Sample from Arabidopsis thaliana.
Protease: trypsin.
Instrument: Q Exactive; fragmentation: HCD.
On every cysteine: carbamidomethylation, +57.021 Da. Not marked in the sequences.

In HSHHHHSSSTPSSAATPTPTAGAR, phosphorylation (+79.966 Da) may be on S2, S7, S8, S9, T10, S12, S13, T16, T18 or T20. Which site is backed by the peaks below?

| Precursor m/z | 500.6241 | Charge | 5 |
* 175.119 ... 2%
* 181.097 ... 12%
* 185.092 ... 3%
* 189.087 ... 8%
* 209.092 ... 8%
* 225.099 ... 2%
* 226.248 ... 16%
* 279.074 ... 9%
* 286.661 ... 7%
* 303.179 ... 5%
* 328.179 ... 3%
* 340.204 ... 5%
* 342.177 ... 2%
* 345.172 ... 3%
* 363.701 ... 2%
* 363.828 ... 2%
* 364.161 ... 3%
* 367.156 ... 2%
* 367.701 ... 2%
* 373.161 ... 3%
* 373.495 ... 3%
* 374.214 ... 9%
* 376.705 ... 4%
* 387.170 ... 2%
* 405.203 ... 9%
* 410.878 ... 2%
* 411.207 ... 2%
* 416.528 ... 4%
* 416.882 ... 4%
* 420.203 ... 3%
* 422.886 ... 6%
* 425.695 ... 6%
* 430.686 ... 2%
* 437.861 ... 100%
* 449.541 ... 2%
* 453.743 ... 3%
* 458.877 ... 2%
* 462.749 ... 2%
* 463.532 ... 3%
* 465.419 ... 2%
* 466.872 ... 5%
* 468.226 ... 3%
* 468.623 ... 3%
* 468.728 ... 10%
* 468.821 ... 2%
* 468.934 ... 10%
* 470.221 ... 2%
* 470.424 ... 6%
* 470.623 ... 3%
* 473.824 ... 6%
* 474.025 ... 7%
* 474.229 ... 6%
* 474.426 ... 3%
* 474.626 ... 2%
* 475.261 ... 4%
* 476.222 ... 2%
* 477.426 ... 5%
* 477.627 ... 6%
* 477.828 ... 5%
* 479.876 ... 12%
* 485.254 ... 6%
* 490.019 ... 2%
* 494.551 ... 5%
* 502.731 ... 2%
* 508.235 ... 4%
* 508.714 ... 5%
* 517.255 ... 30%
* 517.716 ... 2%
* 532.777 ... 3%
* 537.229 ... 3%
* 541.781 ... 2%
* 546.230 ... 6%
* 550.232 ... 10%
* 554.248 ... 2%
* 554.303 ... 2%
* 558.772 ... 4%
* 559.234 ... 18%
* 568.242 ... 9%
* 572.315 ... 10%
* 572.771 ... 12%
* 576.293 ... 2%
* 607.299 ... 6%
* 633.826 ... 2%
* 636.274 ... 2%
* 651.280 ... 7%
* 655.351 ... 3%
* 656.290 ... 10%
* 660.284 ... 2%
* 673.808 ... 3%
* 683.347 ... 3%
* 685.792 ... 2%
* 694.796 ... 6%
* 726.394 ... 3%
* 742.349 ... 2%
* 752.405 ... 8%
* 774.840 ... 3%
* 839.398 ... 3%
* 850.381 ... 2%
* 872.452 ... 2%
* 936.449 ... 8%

Localization to T18 is in line with y8++ at 425.695 and y8+ at 850.381; localization to T16 is not. Compatible with y6++ at 286.661, y5+ at 475.261 and y6+ at 572.315: T18. Not compatible: T20. T18, not S13, is consistent with y8++ at 425.695, b15++ at 774.840 and y8+ at 850.381. Modified at T18: HSHHHHSSSTPSSAATPT[Phospho]PTAGAR.

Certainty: confident
Labelled peaks: 175.119 y1+; 225.099 b2+; 286.661 y6++; 303.179 y3+; 328.179 y7-H3PO4++; 374.214 y4+; 376.705 y8-H3PO4++; 387.170 b6++; 425.695 y8++; 430.686 b7++; 462.749 y10-H3PO4++; 475.261 y5+; 476.222 y9++; 502.731 y10-H2O++; 508.714 b9-H2O++; 517.716 b9++; 541.781 y12-H3PO4++; 554.303 y6-H2O+; 559.234 b10-H2O++; 568.242 b10++; 572.315 y6+; 633.826 y14-H3PO4++; 636.274 b5+; 651.280 b12-H2O++; 655.351 y7-H3PO4+; 660.284 b12++; 673.808 y14-H2O++; 694.796 b13-H2O++; 752.405 y8-H3PO4+; 774.840 b15++; 850.381 y8+